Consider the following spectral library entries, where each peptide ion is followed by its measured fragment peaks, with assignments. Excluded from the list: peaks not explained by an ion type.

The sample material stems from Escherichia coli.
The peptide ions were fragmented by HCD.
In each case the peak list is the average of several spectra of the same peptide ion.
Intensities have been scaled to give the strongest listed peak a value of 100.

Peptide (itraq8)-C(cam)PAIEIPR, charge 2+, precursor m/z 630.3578
158.093 ... 9 y1-NH3+, 175.120 ... 32 y1+, 255.146 ... 32 y2-NH3+, 272.172 ... 37 y2+, 282.182 ... 8 int PAI, 305.210 ... 15 whole tag, 385.257 ... 29 y3+, 411.225 ... 24 int PAIE
437.248 ... 21 a1+, 465.242 ... 49 b1+, 514.302 ... 13 y4+, 524.310 ... 8 int PAIEI, 627.390 ... 11 y5+, 633.332 ... 10 b3+, 698.421 ... 14 y6+, 795.475 ... 100 y7+
875.459 ... 14 b5+
Match confidence: secure

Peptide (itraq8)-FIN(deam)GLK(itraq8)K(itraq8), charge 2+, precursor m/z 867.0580
305.211 ... 40 whole tag, 424.286 ... 29 a1+, 451.319 ... 26 y1+, 452.279 ... 100 b1+, 527.365 ... 12 y4++, 537.372 ... 9 a2+, 565.366 ... 25 b2+, 680.393 ... 46 b3+
1053.725 ... 42 y4+, 1168.750 ... 27 y5+, 1281.846 ... 10 y6+
Match confidence: secure

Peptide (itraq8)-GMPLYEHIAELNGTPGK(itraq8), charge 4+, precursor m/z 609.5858
102.056 ... 14 Imm-E, 104.054 ... 32 Imm-M, 110.072 ... 100 Imm-H, 127.087 ... 10 int PG-CO, 136.077 ... 53 Imm-Y, 155.083 ... 11 int PG, 303.200 ... 67 y3++, 305.211 ... 28 whole tag
362.233 ... 29 b1+, 451.318 ... 61 y1+, 465.280 ... 13 a2+, 493.275 ... 43 b2+, 508.340 ... 72 y2+, 566.795 ... 58 b7++, 605.395 ... 56 y3+, 623.336 ... 23 b8++
658.855 ... 21 b9++, 703.416 ... 18 b4+, 723.376 ... 34 b10++, 866.472 ... 11 b5+, 995.520 ... 36 b6+
Match confidence: secure